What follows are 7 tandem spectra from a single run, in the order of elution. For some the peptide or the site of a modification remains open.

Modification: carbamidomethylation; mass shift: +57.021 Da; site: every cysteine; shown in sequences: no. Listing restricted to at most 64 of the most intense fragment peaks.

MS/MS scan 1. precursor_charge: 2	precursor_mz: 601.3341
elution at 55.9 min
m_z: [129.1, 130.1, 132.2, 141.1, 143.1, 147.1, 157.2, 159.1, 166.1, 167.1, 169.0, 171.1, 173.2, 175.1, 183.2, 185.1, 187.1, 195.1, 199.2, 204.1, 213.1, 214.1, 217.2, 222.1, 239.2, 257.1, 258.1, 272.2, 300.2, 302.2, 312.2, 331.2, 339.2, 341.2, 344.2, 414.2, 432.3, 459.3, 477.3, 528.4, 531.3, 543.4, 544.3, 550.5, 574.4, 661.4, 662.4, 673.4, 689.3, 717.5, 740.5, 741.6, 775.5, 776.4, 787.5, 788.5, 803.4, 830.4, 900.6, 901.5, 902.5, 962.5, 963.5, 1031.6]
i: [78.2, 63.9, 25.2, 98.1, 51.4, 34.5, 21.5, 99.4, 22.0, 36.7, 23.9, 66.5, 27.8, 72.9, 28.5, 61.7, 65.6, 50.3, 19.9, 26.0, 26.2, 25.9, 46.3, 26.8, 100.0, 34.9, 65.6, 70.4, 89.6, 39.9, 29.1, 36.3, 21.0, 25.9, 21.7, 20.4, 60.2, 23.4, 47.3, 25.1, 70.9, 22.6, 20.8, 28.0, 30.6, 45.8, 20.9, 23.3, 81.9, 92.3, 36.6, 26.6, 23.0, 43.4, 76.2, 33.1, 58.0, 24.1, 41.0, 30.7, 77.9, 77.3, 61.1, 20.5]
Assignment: VAMINVDQAIK [90%]
Assigned peaks:
m/z 129.1: y_1-H2O
m/z 787.5: y_7
m/z 171.1: b_2
m/z 143.1: a_2
m/z 900.6: y_8
m/z 302.2: b_3
m/z 331.2: y_3
m/z 147.1: y_1
m/z 788.5: y_7 isotope
m/z 574.4: y_5
m/z 459.3: y_4
m/z 673.4: y_6
m/z 1031.6: y_9

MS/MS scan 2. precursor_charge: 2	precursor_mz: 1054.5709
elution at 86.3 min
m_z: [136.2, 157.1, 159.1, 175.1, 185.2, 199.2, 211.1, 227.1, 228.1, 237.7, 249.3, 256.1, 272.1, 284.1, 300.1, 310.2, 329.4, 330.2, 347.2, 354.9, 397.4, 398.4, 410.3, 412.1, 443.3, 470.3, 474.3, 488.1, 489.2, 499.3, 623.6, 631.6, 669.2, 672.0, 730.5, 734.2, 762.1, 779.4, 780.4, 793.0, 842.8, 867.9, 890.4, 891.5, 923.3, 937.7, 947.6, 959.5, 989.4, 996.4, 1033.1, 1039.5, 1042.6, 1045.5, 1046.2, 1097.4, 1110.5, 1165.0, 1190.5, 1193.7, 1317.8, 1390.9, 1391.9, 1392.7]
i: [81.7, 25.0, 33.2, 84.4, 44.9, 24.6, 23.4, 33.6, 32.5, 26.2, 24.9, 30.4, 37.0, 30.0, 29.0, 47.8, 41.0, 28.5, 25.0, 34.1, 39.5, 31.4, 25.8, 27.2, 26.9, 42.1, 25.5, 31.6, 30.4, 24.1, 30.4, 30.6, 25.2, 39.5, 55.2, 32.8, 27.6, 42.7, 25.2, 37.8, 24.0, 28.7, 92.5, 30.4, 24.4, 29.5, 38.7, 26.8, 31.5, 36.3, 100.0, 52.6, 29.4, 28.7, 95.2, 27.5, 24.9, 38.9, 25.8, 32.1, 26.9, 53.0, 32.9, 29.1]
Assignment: ITDSALVAAATLSDRYITAR [90%]
Assigned peaks:
m/z 175.1: y_1
m/z 136.2: immonium Y
m/z 779.4: y_6
m/z 470.3: b_5-H2O
m/z 947.6: y_18^2
m/z 488.1: b_5
m/z 623.6: y_5
m/z 1045.5: p-H2O^2
m/z 443.3: y_4-NH3
m/z 780.4: y_6 isotope
m/z 669.2: y_12^2
m/z 157.1: y_1-H2O
m/z 347.2: y_3

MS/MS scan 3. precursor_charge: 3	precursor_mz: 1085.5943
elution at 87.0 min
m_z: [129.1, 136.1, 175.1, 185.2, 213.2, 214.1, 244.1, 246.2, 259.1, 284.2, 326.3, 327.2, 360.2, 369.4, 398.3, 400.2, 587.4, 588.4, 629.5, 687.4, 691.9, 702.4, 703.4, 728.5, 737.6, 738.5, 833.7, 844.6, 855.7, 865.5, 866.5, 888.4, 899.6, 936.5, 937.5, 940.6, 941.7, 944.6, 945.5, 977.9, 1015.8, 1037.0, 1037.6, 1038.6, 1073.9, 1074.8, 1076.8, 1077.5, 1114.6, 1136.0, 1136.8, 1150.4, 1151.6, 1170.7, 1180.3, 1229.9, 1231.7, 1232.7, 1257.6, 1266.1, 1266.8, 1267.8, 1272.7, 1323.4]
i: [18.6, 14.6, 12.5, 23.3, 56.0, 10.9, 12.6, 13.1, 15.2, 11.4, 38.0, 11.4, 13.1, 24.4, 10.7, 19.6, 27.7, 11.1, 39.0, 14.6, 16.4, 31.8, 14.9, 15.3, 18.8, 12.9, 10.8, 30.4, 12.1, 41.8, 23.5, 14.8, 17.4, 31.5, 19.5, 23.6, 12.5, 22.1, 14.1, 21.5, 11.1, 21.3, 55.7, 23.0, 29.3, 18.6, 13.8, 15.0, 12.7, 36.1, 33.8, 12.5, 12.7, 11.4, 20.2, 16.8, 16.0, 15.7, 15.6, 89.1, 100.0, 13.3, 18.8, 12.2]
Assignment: VLIVGQDPYPTPGHAVGLSFSVAPDVRPLPR [90%]
Assigned peaks:
m/z 1266.1: y_24^2
m/z 213.2: b_2
m/z 326.3: b_3
m/z 1136.0: y_22^2
m/z 369.4: y_6^2
m/z 185.2: a_2
m/z 1037.0: y_20^2
m/z 737.6: y_6
m/z 136.1: immonium Y
m/z 175.1: y_1
m/z 1323.4: y_25^2
m/z 855.7: y_16^2

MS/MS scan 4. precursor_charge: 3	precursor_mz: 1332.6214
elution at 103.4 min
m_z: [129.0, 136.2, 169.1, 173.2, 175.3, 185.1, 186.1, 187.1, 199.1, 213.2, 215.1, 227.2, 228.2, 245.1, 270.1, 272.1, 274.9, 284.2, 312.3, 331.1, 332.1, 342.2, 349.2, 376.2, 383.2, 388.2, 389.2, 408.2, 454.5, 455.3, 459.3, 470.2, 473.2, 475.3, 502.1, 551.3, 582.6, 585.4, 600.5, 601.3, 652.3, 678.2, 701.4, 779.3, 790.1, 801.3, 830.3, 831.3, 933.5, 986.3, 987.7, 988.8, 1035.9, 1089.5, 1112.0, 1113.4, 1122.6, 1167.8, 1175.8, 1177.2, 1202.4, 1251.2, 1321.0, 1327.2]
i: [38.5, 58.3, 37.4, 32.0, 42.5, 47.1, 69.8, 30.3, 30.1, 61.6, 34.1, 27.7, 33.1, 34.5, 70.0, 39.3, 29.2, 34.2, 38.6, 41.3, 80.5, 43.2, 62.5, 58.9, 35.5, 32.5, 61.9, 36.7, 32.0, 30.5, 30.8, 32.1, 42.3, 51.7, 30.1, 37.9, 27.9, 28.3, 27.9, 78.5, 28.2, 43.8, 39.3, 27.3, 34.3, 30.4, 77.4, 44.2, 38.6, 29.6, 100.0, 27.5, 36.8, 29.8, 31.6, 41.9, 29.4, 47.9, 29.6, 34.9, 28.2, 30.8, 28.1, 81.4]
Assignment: QGYGPDVTDPVYVLAGRDEGYVPFYDEYPEEVTAGK [60%]
Assigned peaks:
m/z 830.3: y_8
m/z 186.1: b_2
m/z 349.2: b_3
m/z 376.2: y_4
m/z 136.2: immonium Y
m/z 475.3: y_5
m/z 831.3: y_8 isotope
m/z 933.5: b_9
m/z 388.2: b_4-H2O
m/z 1122.6: y_10
m/z 1202.4: y_21-H2O^2 or y_21-NH3^2

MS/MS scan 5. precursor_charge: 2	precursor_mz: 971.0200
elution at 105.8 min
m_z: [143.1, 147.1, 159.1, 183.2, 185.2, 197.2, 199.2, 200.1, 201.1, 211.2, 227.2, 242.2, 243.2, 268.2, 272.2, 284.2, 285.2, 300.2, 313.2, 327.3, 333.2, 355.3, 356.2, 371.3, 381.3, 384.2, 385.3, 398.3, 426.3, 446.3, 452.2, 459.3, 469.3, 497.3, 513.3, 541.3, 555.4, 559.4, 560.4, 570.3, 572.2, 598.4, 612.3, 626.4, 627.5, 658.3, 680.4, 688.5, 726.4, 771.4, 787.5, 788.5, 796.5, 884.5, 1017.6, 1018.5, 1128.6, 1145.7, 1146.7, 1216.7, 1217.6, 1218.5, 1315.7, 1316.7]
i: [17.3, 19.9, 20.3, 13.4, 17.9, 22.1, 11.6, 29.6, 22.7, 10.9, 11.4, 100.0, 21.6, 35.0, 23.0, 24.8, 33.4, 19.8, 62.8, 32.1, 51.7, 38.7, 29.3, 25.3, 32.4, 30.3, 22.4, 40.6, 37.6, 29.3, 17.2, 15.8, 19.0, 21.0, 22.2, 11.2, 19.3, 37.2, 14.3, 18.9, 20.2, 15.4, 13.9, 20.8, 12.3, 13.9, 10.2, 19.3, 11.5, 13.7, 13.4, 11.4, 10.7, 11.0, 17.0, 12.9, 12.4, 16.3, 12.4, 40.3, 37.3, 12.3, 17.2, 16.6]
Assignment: AGLLAAEVAQDDVELLWK [99%]
Assigned peaks:
m/z 242.2: b_3
m/z 333.2: y_2
m/z 398.3: a_5
m/z 1216.7: y_10
m/z 355.3: b_4
m/z 426.3: b_5
m/z 1217.6: y_10 isotope
m/z 559.4: y_4
m/z 327.3: a_4
m/z 446.3: y_3
m/z 497.3: b_6
m/z 626.4: b_7
m/z 159.1: immonium W
m/z 147.1: y_1
m/z 688.5: y_5
m/z 469.3: a_6
m/z 1315.7: y_11
m/z 1017.6: y_8
m/z 1316.7: y_11 isotope
m/z 1145.7: y_9
m/z 598.4: a_7
m/z 560.4: y_4 isotope
m/z 658.3: y_11^2
m/z 787.5: y_6
m/z 1018.5: y_8 isotope
m/z 1128.6: y_9-NH3
m/z 1146.7: y_9 isotope
m/z 541.3: y_4-H2O
m/z 884.5: y_7-H2O
m/z 796.5: b_9

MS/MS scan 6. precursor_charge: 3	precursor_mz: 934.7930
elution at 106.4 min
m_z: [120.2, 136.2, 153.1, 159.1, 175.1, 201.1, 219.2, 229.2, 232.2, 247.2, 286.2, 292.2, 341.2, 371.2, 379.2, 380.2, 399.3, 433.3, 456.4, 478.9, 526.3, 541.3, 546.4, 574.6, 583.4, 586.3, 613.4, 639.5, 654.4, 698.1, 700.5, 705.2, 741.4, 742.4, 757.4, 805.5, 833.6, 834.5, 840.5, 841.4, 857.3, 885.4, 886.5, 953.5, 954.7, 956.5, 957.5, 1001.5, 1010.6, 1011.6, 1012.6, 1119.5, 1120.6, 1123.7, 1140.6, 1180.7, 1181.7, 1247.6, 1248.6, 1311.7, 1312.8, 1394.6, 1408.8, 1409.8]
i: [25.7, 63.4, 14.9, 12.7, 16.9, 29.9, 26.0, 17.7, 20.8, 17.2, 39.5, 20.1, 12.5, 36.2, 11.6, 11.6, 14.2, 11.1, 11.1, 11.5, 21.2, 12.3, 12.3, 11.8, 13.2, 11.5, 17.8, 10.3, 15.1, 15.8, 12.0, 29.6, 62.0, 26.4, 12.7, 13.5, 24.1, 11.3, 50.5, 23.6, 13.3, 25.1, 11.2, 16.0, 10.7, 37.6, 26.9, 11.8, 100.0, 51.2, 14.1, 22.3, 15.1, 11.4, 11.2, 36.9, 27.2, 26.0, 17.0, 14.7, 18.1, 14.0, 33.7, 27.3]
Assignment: VFAMHNGQAYQFPMGLGLVSQFFGR [99%]
Assigned peaks:
m/z 1010.6: y_9
m/z 136.2: immonium Y
m/z 741.4: y_6
m/z 1011.6: y_9 isotope
m/z 840.5: y_7
m/z 956.5: b_9
m/z 1180.7: y_11
m/z 371.2: y_6^2
m/z 1408.8: y_13
m/z 705.2: y_13^2
m/z 1409.8: y_13 isotope
m/z 1181.7: y_11 isotope
m/z 957.5: b_9 isotope
m/z 742.4: y_6 isotope
m/z 1247.6: b_11
m/z 219.2: a_2
m/z 120.2: immonium F
m/z 885.4: b_8
m/z 833.6: y_15-H2O^2
m/z 841.4: y_7 isotope
m/z 1119.5: b_10
m/z 526.3: y_4
m/z 232.2: y_2
m/z 229.2: b_2-H2O
m/z 247.2: b_2
m/z 1248.6: b_11 isotope
m/z 175.1: y_1
m/z 953.5: y_8
m/z 698.1: b_12^2
m/z 1120.6: b_10 isotope
m/z 654.4: y_5
m/z 1311.7: y_12
m/z 1394.6: b_12
m/z 757.4: b_7
m/z 700.5: b_6
m/z 379.2: y_3
m/z 478.9: b_9^2
m/z 586.3: b_5
m/z 1123.7: y_10
m/z 886.5: b_8 isotope
m/z 954.7: y_8 isotope

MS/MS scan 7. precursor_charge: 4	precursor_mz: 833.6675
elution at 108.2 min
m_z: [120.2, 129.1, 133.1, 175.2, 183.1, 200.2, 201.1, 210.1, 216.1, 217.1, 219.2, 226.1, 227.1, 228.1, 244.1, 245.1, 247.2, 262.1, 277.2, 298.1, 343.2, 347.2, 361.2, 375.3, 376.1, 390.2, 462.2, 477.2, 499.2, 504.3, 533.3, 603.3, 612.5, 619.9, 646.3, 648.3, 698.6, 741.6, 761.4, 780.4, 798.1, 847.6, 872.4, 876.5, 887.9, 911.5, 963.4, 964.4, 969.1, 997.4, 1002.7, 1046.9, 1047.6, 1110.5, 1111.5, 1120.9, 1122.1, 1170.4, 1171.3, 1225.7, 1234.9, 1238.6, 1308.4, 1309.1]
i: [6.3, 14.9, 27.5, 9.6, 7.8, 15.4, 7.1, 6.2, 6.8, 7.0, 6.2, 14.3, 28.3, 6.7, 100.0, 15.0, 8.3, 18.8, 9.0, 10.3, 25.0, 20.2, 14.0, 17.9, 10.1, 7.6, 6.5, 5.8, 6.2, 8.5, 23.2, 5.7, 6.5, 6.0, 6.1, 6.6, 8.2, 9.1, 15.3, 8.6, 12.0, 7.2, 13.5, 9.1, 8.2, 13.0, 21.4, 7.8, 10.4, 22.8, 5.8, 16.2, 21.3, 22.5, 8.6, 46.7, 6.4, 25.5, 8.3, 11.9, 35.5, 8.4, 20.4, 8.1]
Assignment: DQVFNLFEVFGVDKVLGADKFSDLDADTAR [99%]
Assigned peaks:
m/z 244.1: b_2
m/z 1120.9: y_21^2
m/z 1234.9: y_23^2
m/z 227.1: b_2-NH3
m/z 1170.4: y_22^2
m/z 343.2: b_3
m/z 533.3: y_5
m/z 997.4: y_27^3
m/z 1110.5: y_10
m/z 963.4: y_9
m/z 1308.4: y_24^2
m/z 347.2: y_3
m/z 761.4: y_7
m/z 226.1: b_2-H2O
m/z 911.5: y_17^2
m/z 798.1: y_15^2
m/z 1225.7: y_23-H2O^2
m/z 969.1: y_18^2
m/z 175.2: y_1
m/z 876.5: y_8
m/z 780.4: y_22^3
m/z 1111.5: y_10 isotope
m/z 1238.6: y_11
m/z 698.6: y_20^3 or b_12^2
m/z 964.4: y_9 isotope
m/z 847.6: y_16^2
m/z 216.1: a_2
m/z 648.3: y_6
m/z 462.2: y_4
m/z 120.2: immonium F
m/z 646.3: y_18^3
m/z 619.9: y_11^2

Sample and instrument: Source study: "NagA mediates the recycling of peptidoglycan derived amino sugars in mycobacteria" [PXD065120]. organism=Mycolicibacterium smegmatis. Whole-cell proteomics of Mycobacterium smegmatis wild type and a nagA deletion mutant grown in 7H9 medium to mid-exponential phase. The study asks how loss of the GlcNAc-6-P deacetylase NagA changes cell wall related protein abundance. Sample details: material: whole cells; medium: Middlebrook 7H9; time: mid-exponential phase (OD600 0.8); genotype: wild type. The protease here was trypsin. Acquisition instrument: Orbitrap Fusion. Fragment tolerance: 0.5 m/z.